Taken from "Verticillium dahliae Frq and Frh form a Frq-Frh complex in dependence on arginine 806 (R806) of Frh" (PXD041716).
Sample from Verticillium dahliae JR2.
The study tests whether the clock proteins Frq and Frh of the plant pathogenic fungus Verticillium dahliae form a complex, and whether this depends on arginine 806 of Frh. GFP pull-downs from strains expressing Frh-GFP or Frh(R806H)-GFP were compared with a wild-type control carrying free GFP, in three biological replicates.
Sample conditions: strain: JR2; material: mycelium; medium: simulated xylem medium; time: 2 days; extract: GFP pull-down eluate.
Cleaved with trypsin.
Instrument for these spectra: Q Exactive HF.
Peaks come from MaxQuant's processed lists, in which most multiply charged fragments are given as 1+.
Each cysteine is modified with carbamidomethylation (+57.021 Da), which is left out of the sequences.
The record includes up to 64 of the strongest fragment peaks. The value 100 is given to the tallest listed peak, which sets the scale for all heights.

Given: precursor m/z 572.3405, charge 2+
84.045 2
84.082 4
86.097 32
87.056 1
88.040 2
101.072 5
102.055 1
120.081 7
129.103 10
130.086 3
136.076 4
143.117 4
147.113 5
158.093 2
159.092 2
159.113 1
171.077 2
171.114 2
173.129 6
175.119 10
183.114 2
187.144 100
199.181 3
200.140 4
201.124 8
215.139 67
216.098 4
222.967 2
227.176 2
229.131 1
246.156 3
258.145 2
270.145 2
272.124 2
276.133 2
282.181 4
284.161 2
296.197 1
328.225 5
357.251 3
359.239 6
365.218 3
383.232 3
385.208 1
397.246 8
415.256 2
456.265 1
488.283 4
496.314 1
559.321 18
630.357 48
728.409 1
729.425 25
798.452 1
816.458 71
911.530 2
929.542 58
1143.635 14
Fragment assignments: 84.045: immonium E-H2O, 86.097: immonium L/I, 102.055: immonium E, 143.117: internal VA-CO, 158.093: y1-NH3, 171.114: internal VA, 173.129: internal LS-CO, 175.119: y1, 183.114: internal LS-H2O, 187.144: a2, 199.181: internal LL-CO, 201.124: internal LS, 215.139: b2, 227.176: internal LL, 229.131: y2-NH3, 246.156: y2, 258.145: internal SVA, 272.124: internal AAE, 328.225: b3, 359.239: y3, 365.218: y7²⁺, 385.208: internal AAEL, 397.246: b4-H2O, 415.256: b4, 456.265: y9-H2O²⁺, 488.283: y4, 496.314: b5-H2O, 559.321: y5, 630.357: y6, 729.425: y7, 798.452: y8-H2O, 816.458: y8, 911.530: y9-H2O, 929.542: y9
Candidates, best first:
1. TLLSVAAELAR (near certain)
Mods: none | Formula: C50H90N14O16 | Calculated monoisotopic mass: 1142.6659 Da | Share of listed intensity explained: 85% | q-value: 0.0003